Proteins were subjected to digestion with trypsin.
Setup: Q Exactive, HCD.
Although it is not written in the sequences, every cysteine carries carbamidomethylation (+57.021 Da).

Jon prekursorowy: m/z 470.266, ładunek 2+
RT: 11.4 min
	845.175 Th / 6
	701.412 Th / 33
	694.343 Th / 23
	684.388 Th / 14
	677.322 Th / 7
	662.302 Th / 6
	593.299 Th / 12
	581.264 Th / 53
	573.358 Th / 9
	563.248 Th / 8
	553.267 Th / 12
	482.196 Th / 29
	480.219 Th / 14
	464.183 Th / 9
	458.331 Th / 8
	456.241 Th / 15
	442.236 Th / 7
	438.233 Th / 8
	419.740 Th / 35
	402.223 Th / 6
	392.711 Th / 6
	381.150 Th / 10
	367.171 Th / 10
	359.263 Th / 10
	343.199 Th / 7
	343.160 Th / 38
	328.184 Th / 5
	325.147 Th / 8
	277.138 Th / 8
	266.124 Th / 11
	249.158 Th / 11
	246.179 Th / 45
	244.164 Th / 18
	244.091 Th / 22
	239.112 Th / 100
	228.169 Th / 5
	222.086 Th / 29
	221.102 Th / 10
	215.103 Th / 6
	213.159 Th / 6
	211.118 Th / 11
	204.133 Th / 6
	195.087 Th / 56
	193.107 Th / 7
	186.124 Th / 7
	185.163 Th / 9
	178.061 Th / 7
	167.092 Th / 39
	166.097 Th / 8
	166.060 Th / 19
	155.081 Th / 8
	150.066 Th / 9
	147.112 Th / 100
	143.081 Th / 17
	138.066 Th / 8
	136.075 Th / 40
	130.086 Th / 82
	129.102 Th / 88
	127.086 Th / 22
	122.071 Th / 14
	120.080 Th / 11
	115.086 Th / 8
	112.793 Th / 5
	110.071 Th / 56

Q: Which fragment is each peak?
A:
147.112	y_1+
239.112	b_2+
129.102	y_1-H2O+
130.086	y_1-NH3+
110.071	H immonium
581.264	b_5+
246.179	y_2+
343.160	int. QDV
419.740	y_7++
701.412	y_6+
482.196	b_4+
694.343	b_6+
244.091	int. QD
456.241	int. QDVI
684.388	y_6-NH3+
480.219	int. HQDV
553.267	a_5+
266.124	int. HQ
211.118	a_2+
381.150	int. HQD
359.263	y_3+
367.171	b_3+
221.102	b_2-H2O+
464.183	b_4-H2O+
573.358	y_5+
185.163	int. VI-CO
458.331	y_4+
677.322	b_6-NH3+
215.103	int. DV
213.159	int. VI
328.184	int. DVI
228.169	y_2-H2O+

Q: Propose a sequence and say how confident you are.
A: THQDVIVK
Match probability: 99%